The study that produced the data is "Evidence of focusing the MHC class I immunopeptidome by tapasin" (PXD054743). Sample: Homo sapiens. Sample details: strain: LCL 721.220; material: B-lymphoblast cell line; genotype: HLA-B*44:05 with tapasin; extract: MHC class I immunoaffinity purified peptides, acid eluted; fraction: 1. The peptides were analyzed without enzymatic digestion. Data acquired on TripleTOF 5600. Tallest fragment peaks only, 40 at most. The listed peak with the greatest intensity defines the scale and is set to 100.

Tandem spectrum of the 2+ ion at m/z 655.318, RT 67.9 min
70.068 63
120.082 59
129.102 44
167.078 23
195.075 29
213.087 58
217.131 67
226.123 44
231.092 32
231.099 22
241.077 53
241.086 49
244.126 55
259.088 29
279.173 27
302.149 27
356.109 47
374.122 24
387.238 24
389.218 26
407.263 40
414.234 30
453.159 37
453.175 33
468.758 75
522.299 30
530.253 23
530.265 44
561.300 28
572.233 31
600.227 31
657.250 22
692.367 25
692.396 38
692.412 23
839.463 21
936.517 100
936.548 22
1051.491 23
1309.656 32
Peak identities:
70.068  Imm-P
120.082  Imm-F
213.087  int DP
231.099  a2
241.086  b2-18
259.088  b2
279.173  y2
302.149  int PFG
356.109  b3-18
374.122  b3
407.263  y3
414.234  int GLDK
453.159  b4-18
468.758  y8(2+)
522.299  y4
600.227  b5-18
657.250  b6-18
692.396  y6
839.463  y7
936.517  y8
Possible peptides:
- EEDPFGLDKFL: secure
Modified residues: none
Elemental formula: C61H88N12O20
Theoretical neutral mass: 1308.6238 Da
Intensity explained: 55%
Cleavages seen: 7 of 10
Protein: SNW domain-containing protein 1 (SNW1, Q13573)